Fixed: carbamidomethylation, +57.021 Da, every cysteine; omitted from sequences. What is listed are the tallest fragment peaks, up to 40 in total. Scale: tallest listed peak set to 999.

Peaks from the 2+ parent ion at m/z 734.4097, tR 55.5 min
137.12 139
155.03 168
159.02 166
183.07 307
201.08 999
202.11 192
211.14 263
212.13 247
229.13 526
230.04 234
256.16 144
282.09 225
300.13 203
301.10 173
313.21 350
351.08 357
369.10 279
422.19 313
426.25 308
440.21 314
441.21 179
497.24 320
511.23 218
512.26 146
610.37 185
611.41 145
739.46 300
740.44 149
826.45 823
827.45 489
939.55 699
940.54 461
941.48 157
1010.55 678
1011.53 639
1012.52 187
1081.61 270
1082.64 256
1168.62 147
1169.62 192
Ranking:
  EVASAALSELALGTK(+8.01): 99%
Elemental formula: C57[13C]6H110N14[15N]2O23
Intensity explained: 69%
Order taken from the database: E1-V2
Peak assignments:
137.12: y1-H2O
155.03: y1
201.08: a2
211.14: b2-H2O
229.13: b2
256.16: y2
282.09: b3-H2O
300.13: b3
313.21: y3
369.10: b4-H2O
426.25: y4
440.21: b5-H2O
497.24: y5
511.23: b6-H2O
610.37: y6
739.46: y7
740.44: y7 isotope
826.45: y8
827.45: y8 isotope
939.55: y9
940.54: y9 isotope
1010.55: y10
1081.61: y11
1168.62: y12

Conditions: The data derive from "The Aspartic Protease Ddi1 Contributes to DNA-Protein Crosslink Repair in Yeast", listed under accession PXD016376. The sample material stems from Saccharomyces cerevisiae. Conditions of this sample: material: chromatin fraction. Enzyme used for proteolysis: trypsin. Spectra from Orbitrap Fusion, fragmentation method HCD. Expect fragment mass errors of up to 0.5 m/z.